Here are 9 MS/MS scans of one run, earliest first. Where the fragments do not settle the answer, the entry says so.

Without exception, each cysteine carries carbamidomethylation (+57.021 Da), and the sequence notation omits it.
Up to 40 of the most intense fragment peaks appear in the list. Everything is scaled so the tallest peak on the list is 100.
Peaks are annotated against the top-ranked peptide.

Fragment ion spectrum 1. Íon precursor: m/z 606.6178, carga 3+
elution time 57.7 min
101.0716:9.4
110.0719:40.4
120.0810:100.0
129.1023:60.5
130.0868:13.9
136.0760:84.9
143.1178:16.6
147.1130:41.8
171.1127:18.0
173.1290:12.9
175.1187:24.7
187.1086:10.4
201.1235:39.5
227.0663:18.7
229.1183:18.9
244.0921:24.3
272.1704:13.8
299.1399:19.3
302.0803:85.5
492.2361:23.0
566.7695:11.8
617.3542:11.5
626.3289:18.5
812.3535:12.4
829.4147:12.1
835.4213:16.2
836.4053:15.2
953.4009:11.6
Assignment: no reliable match

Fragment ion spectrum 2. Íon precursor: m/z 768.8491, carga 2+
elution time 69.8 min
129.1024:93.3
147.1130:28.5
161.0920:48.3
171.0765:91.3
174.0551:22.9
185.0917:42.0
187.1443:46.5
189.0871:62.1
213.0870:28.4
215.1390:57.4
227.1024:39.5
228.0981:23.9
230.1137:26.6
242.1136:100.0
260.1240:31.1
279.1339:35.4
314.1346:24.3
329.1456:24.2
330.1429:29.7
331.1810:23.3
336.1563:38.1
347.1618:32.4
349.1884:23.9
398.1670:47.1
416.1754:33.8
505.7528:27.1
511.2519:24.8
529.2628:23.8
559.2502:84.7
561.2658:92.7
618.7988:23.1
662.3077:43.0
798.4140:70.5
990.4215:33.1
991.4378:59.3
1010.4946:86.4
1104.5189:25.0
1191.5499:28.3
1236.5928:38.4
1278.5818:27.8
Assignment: no confident match

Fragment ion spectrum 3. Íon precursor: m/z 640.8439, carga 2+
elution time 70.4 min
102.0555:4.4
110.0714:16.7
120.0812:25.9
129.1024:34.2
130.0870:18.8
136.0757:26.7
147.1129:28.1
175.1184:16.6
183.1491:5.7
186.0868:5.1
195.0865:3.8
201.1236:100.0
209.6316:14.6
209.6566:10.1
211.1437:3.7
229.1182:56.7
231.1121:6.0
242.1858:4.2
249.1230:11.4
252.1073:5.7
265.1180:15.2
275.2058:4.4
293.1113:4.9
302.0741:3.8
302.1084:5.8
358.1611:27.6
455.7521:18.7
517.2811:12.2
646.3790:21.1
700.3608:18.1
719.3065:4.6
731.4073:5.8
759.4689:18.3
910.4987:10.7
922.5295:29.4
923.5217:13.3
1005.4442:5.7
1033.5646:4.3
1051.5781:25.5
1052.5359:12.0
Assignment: unknown

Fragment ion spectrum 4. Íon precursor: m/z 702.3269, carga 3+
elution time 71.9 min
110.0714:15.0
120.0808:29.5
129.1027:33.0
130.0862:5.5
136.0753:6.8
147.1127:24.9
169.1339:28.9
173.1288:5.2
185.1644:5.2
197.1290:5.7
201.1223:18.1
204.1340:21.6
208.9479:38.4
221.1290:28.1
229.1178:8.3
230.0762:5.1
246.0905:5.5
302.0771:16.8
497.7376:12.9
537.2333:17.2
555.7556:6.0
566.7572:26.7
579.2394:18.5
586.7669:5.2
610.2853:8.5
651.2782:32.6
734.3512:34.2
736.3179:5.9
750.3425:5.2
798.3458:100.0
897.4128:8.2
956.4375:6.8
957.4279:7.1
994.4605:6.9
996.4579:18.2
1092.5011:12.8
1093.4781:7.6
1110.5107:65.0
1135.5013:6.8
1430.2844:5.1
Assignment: no reliable match

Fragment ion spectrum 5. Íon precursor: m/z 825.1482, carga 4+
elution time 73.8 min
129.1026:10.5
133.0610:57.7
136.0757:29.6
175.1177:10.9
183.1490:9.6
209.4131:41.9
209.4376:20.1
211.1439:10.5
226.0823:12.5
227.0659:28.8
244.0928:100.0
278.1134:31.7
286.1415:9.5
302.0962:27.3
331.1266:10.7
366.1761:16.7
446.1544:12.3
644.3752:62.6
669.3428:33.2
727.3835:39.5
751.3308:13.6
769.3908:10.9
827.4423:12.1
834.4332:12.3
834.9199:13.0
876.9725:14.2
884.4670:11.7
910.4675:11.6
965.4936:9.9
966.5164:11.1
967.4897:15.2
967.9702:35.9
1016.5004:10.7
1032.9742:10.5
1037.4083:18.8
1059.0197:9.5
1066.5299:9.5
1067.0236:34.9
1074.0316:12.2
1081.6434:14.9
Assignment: no reliable match

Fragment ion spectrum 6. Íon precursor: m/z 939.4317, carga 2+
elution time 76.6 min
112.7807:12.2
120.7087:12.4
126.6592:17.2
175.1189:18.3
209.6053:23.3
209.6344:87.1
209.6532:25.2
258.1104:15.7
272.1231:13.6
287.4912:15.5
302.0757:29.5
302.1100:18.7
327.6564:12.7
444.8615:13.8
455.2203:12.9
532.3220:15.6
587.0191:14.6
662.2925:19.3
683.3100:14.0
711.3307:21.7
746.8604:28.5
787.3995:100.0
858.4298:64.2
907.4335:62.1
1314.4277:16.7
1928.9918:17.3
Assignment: no reliable match

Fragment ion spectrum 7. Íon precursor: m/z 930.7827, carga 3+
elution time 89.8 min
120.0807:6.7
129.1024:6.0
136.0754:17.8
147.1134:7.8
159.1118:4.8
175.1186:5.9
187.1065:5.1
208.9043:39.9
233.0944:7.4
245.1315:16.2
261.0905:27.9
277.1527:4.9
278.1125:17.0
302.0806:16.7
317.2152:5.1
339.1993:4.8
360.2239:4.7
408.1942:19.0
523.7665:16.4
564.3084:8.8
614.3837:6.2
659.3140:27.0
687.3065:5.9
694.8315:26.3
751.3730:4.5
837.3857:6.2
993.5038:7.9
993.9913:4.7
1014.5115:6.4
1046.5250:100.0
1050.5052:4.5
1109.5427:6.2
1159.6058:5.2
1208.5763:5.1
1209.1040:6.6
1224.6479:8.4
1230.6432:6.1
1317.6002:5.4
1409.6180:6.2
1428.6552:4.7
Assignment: unidentified

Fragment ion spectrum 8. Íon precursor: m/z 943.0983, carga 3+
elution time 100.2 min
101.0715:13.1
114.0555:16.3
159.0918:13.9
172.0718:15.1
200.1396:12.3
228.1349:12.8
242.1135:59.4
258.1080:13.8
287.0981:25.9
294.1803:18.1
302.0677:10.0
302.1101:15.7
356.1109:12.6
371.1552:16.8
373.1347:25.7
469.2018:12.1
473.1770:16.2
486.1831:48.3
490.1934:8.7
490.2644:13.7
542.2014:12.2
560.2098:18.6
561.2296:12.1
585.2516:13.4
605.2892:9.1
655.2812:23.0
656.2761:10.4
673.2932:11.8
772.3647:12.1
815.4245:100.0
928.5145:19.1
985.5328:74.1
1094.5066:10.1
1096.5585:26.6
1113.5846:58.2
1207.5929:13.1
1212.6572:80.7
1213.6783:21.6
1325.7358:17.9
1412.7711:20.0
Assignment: not identified
Some peaks fit a peptide that may have been co-isolated: NGDWSIVQGLPIDEVSR, 2+, precursor 942.98. Ions: b2 (172.0718); b3 (287.0981); b4 (473.1770); y4 (490.2644); b5 (560.2098); y5 (605.2892); b6 (673.2932); b7 (772.3647); y7 (815.4245); y8 (928.5145); y9 (985.5328); y10 (1113.5846); y11 (1212.6572); y12 (1325.7358); y13 (1412.7711)

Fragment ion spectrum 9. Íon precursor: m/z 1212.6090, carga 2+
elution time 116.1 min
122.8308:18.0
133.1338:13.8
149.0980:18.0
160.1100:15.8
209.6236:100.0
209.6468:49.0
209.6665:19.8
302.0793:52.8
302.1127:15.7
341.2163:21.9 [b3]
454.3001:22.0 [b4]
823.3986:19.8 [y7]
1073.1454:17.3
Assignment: LLNLLEECFGEGLITTNQMTK [0.60] or anything else [0.40]

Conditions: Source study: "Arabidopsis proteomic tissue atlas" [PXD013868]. The sample under study is from Arabidopsis thaliana. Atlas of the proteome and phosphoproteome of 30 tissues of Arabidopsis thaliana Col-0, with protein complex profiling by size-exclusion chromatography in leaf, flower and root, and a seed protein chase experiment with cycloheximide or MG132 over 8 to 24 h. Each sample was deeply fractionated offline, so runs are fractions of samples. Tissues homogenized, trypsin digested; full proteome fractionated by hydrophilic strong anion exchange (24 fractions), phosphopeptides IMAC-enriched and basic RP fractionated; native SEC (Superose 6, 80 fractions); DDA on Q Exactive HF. Digestion of the proteins employed trypsin. The spectra come from Q Exactive HF, and fragmentation was by HCD.